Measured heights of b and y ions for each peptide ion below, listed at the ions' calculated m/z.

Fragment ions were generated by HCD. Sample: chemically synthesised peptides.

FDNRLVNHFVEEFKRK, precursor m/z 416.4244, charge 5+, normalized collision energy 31
147.1128 31 y1
216.1581 5 y3(2+)
263.1026 9 b2
289.6923 100 y4(2+)
303.2139 33 y2
354.2136 16 y5(2+)
407.2242 32 y9(3+)
418.7349 26 y6(2+)
431.3089 37 y3
445.2386 12 y10(3+)
468.2691 59 y7(2+)
478.2614 5 y11(3+)
498.7541 34 b8(2+)
541.8033 70 y8(2+)
572.2883 6 b9(2+)
578.3773 25 y4
610.3328 24 y9(2+)
667.3542 18 y10(2+)
707.4199 24 y5
836.4625 32 y6
859.4421 14 b7
935.5309 12 y7
1082.5994 7 y8

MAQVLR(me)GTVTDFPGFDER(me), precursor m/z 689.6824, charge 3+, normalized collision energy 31
189.1346 15 y1
203.0849 7 b2
318.1772 30 y2
331.1435 14 b3
367.6770 53 y6(2+)
433.2041 3 y3
436.2446 3 b8(2+)
441.2112 4 y7(2+)
580.2725 7 y4
593.8161 3 b11(2+)
637.2940 31 y5
713.4127 8 b6
734.3468 100 y6
770.4341 3 b7
819.4177 11 y14(2+)
868.9520 17 y15(2+)
871.4818 11 b8
881.4152 16 y7
932.9813 19 y16(2+)
968.4998 14 y17(2+)
970.5502 9 b9
996.4421 9 y8
1097.4899 9 y9
1186.6249 44 b11
1333.6932 20 b12

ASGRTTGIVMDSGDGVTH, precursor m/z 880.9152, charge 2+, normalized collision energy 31
156.0768 100 y1
257.1244 78 y2
356.1928 3 y3
372.1990 4 b4
413.2143 18 y4
528.2413 4 y5
585.2627 3 y6
672.2947 14 y7
744.3999 11 b8
787.3217 6 y8
803.3805 2 b17(2+)
843.4683 17 b9
918.3622 5 y9
974.5088 6 b10
1017.4306 6 y10
1089.5358 28 b11
1348.6162 23 b14
1405.6376 8 b15
1504.7061 16 b16
1605.7537 8 b17

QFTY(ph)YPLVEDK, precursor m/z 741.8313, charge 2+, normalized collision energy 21
147.1128 7 y1
262.1397 21 y2
276.1343 21 b2
377.1819 2 b3
391.1823 44 y3
490.2508 20 y4
603.3348 3 y5
604.2678 88 y9(2+)
677.8019 9 y10(2+)
700.3876 100 y6
783.2750 6 b5
863.4509 44 y7
1092.4802 5 b8
1106.4806 26 y8
1207.5282 39 y9
1221.5228 3 b9

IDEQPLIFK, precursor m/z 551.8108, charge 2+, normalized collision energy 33
147.1128 13 y1
229.1183 44 b2
294.1812 36 y2
309.2047 3 y5(2+)
358.1609 11 b3
407.2653 25 y3
486.2195 4 b4
520.3494 5 y4
583.2722 14 b5
617.4021 100 y5
696.3563 11 b6
745.4607 7 y6
874.5033 33 y7
989.5302 71 y8

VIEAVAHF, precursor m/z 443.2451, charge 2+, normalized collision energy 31
166.0863 29 y1
213.1598 32 b2
303.1452 100 y2
374.1823 40 y3
473.2507 11 y4
544.2878 25 y5
673.3304 68 y6
786.4145 13 y7

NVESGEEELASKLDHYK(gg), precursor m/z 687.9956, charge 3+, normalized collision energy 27
214.1186 23 b2
261.1557 6 y1
343.1612 6 b3
424.2191 9 y2
538.2802 1 y8(2+)
561.2780 5 y3
594.8222 2 y9(2+)
659.3435 3 y10(2+)
676.3049 5 y4
723.8648 4 y11(2+)
788.3861 4 y12(2+)
789.3890 5 y5
816.8969 15 y13(2+)
860.4128 43 y14(2+)
901.4156 1 b16(2+)
917.4839 4 y6
924.9341 100 y15(2+)
974.4683 2 y16(2+)
1004.5160 10 y7
1075.5531 10 y8
1188.6372 4 y9
1317.6797 2 y10

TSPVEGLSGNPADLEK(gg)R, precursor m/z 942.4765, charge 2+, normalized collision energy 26
175.1190 3 y1
286.1397 2 b3
385.2082 5 b4
417.2568 6 y2
514.2507 6 b5
546.2994 5 y3
571.2722 3 b6
659.3835 11 y4
684.3563 9 b7
685.8548 3 y12(2+)
750.3761 7 y13(2+)
771.3883 4 b8
774.4105 6 y5
828.4098 3 b9
845.4476 2 y6
848.4366 100 y15(2+)
891.9527 4 y16(2+)
1039.5055 1 b11
1056.5432 8 y8
1110.5426 1 b12
1113.5647 24 y9
1200.5967 38 y10
1225.5696 2 b13
1313.6808 7 y11
1338.6536 1 b14
1370.7023 24 y12
1467.6962 1 b15
1499.7449 11 y13
1598.8132 2 y14
1695.8661 1 y15

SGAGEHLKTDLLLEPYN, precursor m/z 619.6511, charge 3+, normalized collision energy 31
133.0608 100 y1
145.0608 3 b2
216.0979 4 b3
296.1241 12 y2
393.1768 24 y3
402.1619 1 b5
498.7409 3 b10(2+)
522.2195 1 y4
539.2208 4 b6
555.2829 15 b11(2+)
603.3243 4 y10(2+)
611.8250 28 b12(2+)
652.3049 9 b7
659.8663 2 y11(2+)
668.3670 19 b13(2+)
728.3958 3 y12(2+)
732.8883 24 b14(2+)
780.3999 3 b8
781.4147 18 b15(2+)
792.9171 2 y13(2+)
862.9464 3 b16(2+)
881.4476 2 b9
996.4745 3 b10
1109.5586 5 b11
1222.6426 7 b12
1335.7267 3 b13
1464.7693 4 b14

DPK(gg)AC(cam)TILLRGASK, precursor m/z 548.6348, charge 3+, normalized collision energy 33
147.1128 41 y1
213.0870 9 b2
234.1448 29 y2
362.2034 10 y4
372.7400 12 y7(2+)
429.2820 10 y8(2+)
455.2249 33 b3
479.8058 9 y9(2+)
518.3045 9 y5
526.2620 12 b4
559.8212 30 y10(2+)
595.3397 100 y11(2+)
631.3886 35 y6
716.4086 43 y12(2+)
744.4727 80 y7
764.9351 23 y13(2+)
857.5567 22 y8
958.6044 20 y9